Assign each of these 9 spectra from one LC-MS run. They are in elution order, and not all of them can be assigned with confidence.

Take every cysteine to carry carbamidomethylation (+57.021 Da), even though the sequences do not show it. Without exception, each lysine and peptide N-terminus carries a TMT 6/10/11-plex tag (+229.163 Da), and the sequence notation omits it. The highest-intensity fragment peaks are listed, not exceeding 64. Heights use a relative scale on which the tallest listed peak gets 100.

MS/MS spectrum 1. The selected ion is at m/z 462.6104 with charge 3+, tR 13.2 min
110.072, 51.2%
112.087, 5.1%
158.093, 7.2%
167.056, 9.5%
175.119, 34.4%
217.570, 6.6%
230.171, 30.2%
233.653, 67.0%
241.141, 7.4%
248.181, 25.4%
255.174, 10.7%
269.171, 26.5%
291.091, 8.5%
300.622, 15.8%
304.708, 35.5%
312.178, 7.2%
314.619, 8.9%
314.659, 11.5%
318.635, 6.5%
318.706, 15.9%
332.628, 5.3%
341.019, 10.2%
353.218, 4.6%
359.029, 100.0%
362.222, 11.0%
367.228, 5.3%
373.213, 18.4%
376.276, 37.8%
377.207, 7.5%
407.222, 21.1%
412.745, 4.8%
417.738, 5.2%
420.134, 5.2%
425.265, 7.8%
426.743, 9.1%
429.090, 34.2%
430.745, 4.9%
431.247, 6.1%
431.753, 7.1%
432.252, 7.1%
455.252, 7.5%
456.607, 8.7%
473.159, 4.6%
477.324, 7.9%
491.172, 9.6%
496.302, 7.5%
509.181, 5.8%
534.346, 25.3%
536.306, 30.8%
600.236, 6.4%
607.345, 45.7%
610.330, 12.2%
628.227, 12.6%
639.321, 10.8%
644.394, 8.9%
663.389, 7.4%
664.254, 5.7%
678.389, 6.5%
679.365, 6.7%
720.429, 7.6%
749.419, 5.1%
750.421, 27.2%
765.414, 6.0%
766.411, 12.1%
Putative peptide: no reliable match

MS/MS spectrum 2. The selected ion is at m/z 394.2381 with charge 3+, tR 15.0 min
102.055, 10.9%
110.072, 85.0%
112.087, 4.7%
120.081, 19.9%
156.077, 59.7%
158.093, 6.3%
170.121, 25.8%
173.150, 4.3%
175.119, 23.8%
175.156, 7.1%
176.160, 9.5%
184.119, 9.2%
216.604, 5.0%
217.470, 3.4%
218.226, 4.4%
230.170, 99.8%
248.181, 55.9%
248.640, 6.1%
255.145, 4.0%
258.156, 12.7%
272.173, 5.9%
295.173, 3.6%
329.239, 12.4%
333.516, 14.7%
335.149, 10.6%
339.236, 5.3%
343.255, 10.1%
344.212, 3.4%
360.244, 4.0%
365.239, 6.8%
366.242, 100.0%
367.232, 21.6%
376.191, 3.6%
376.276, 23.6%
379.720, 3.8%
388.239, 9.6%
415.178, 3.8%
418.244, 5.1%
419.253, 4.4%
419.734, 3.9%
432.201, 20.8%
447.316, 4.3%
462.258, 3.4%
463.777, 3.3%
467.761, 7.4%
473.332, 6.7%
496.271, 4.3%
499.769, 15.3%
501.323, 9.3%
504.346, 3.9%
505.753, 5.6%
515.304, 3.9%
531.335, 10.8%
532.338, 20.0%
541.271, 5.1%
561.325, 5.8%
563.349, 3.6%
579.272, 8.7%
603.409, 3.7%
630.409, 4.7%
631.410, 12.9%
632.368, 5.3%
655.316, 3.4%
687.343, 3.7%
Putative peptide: LPPESRPR - low, 45%; something else - low, 55%
Fragment annotation: immonium E 102.055, immonium R-NH3 112.087, y1-NH3 158.093, y1 175.119, tag ion 230.170, y2-NH3 255.145, y4++ 258.156, y2 272.173, b1 343.255, precursor-H2O+++ 388.239, y7++ 419.734, y4 515.304

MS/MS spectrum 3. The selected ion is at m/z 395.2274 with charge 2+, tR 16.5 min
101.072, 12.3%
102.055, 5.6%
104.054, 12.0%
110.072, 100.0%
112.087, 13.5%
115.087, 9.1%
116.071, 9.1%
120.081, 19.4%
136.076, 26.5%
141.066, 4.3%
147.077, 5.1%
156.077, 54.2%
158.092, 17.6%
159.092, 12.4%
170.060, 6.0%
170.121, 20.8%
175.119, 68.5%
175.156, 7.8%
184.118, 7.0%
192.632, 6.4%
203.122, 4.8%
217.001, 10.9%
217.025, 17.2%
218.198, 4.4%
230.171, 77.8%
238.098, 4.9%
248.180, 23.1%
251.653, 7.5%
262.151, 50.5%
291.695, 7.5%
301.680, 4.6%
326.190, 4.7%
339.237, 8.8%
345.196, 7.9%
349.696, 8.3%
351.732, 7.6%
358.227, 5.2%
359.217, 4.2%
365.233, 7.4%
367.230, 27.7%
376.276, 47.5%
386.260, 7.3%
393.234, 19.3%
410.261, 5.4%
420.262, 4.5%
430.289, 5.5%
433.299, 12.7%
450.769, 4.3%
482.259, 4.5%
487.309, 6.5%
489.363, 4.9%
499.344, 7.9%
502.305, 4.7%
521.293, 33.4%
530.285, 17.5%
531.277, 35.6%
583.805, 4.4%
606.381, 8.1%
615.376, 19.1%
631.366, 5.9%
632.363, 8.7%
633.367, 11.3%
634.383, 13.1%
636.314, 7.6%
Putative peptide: no peptide assigned

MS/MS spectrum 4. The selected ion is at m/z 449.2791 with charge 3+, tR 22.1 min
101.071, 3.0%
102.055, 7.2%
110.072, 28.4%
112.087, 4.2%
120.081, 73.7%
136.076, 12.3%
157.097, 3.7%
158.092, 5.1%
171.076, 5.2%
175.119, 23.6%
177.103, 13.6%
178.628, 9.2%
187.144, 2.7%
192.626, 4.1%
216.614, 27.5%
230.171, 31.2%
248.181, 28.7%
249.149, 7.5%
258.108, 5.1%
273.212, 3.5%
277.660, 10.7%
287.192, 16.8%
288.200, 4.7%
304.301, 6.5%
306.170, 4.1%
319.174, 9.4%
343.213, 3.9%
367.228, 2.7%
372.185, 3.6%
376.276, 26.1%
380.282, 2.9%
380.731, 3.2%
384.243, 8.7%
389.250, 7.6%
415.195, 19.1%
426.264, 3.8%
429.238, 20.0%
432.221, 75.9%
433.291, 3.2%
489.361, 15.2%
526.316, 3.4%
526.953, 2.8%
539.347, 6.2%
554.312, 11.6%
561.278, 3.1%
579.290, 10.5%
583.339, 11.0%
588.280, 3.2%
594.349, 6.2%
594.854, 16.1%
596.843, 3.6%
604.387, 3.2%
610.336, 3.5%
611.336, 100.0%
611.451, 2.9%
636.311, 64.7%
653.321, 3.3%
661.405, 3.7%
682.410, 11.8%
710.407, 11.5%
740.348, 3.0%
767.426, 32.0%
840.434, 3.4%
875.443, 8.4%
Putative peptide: GRLEGDLK - fairly high, 85%; something else - very low, 15%
Explained intensity: 17%
Cleavages seen: 5 of 7
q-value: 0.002
Species: Rattus norvegicus
Fragment annotation: immonium E 102.055, immonium R-NH3 112.087, tag ion 230.171, b1 287.192, b4++ 343.213, y1 376.276, b2-NH3 426.264, b6++ 429.238, y2 489.361, b3-NH3 539.347, y3 604.387, y4 661.405, b6-NH3 840.434

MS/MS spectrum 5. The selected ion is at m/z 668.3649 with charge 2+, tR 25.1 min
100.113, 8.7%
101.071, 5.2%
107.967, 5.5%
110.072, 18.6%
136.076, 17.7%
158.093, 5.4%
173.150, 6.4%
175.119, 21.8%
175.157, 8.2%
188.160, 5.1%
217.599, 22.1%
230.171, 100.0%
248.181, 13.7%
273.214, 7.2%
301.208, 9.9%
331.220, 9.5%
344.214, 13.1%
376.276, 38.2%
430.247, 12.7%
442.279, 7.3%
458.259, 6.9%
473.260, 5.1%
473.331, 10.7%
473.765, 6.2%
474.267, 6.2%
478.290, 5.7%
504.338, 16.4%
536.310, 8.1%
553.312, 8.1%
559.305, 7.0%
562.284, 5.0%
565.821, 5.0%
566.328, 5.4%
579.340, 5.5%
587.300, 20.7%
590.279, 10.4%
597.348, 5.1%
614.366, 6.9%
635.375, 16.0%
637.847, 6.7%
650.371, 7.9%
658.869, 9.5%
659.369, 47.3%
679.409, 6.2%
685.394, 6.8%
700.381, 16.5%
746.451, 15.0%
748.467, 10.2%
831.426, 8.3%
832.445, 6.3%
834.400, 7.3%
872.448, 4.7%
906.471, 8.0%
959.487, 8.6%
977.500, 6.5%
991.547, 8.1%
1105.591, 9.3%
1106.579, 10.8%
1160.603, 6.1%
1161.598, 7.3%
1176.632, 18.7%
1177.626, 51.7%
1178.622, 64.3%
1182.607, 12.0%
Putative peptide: AECPLCK - medium, 65%; something else - very low, 35%
Fragment annotation: tag ion 230.171, a1 273.214, b1 301.208, y1 376.276, b2 430.247, y2 536.310, a3 562.284, b3 590.279, precursor-H2O++ 659.369, y4 746.451, y5 906.471
Another precursor seems to contribute: NNELMQK, charge 2, m/z 667.88; its peaks: b2 458.259, y2 504.338, b3 587.300, y3 635.375, b4 700.381, b5 831.426, b6 959.487, y6 991.547

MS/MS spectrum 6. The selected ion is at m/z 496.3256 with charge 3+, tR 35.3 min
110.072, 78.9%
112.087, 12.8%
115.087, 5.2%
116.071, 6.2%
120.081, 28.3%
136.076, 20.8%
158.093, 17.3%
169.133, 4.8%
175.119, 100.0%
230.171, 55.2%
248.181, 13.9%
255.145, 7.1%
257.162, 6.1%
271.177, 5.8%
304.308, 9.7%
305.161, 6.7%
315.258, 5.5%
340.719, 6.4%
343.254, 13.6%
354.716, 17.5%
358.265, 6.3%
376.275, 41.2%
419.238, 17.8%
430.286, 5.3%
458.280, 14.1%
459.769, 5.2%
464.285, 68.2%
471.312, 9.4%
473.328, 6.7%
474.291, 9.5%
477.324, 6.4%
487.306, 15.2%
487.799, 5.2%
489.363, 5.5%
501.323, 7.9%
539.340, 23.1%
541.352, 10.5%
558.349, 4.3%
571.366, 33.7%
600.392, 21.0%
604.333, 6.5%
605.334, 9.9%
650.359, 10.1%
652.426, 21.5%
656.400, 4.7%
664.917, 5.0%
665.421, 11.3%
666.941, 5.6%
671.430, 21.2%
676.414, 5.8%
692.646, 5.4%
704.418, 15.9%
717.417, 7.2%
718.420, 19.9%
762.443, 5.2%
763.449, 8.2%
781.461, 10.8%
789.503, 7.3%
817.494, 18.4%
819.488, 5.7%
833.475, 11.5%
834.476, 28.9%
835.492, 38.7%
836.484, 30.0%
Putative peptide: unidentified

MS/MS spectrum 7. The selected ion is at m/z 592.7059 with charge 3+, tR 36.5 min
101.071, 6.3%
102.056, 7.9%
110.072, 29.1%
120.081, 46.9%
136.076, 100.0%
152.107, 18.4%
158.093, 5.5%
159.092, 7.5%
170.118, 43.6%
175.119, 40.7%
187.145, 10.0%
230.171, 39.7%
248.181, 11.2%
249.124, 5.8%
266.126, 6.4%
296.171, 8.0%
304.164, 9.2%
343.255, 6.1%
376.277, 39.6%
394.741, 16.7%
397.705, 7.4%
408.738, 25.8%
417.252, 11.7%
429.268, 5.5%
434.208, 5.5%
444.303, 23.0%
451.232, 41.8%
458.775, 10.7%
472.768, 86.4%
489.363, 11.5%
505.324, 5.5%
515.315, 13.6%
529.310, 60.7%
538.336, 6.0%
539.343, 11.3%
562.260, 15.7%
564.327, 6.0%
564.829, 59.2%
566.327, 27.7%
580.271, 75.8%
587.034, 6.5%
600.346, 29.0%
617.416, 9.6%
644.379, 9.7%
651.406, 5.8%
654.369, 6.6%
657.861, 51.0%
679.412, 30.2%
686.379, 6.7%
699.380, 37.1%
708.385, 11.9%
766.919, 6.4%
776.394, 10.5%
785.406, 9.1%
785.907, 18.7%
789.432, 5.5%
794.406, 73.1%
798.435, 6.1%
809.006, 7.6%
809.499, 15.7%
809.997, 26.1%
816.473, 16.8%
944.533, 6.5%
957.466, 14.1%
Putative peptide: none found

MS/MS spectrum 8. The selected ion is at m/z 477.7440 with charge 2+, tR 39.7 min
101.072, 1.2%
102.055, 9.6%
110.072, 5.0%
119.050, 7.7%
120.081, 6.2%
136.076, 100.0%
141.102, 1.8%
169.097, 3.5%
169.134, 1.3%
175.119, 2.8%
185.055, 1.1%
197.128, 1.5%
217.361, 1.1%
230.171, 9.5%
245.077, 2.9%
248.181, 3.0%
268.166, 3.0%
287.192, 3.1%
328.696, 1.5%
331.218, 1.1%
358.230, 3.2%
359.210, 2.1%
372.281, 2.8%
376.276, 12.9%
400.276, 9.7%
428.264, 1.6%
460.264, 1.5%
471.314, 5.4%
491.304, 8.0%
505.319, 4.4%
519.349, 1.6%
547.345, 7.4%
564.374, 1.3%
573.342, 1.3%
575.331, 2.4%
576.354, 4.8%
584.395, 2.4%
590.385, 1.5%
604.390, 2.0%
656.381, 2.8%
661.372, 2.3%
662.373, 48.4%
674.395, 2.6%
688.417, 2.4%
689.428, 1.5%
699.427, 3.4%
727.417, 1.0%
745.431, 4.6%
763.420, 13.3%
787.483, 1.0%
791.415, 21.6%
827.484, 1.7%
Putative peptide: no peptide assigned

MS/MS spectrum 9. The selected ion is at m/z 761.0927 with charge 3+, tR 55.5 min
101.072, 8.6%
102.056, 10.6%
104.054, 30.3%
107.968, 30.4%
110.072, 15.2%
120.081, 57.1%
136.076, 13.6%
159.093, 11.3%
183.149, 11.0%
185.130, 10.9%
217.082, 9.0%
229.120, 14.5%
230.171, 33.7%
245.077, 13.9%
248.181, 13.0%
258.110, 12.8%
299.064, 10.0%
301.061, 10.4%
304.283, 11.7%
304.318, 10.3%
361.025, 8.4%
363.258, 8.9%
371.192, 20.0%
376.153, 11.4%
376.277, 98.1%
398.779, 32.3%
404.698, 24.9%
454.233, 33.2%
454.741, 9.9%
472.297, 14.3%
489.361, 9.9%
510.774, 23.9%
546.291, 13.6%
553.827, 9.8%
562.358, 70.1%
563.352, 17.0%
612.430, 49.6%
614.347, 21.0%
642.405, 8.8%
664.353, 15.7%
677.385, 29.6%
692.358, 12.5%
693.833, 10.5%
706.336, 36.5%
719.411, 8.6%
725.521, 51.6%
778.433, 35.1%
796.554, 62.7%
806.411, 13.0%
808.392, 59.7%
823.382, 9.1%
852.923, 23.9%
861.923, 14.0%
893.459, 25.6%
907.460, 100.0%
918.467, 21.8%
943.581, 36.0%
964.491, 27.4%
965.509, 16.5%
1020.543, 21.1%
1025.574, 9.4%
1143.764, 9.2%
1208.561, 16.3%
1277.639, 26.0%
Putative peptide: unassigned

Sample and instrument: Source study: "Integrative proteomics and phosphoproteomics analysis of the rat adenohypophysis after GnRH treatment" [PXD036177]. The sample under study is from Rattus norvegicus. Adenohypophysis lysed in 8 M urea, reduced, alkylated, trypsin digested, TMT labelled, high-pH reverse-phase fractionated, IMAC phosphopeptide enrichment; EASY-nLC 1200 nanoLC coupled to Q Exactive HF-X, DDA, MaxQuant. Experimental condition: material: adenohypophysis; multiplexed conditions: negative control and GnRH (gonadorelin) treated. Proteins were cut into peptides with trypsin. Precursors were fragmented using HCD.